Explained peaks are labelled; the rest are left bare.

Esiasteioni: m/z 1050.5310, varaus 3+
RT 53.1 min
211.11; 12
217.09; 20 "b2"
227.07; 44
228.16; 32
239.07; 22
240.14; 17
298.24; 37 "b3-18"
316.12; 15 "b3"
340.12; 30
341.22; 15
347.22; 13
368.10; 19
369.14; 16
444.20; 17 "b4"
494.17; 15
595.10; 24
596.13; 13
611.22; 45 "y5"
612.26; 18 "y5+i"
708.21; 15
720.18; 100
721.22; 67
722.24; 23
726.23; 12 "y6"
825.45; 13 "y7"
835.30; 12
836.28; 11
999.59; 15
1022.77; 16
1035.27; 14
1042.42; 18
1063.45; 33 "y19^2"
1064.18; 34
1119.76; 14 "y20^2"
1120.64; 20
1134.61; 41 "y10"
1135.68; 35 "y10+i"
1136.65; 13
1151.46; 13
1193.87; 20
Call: DTVQYASFLGAGVYDHYQPVIVDHVISR (good, 90%)
Modifications: none
Calculated monoisotopic mass: 3148.5618 Da
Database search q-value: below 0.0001
Protein: Probable glycine dehydrogenase (decarboxylating) subunit 1 (gcvPA, P54376)
Species: Bacillus subtilis
Observed mass: 3148.571 Da
Order not shown by the fragments: D1-T2, Y5-F8, G10-Q18, P19-I21, H24-R28

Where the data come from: In terms of species, the sample is from Bacillus subtilis subsp. subtilis NCIB 3610 = ATCC 6051 = DSM 10. The digesting enzyme was trypsin. These are HCD spectra. The fragment scans are low resolution (about ±0.5 m/z).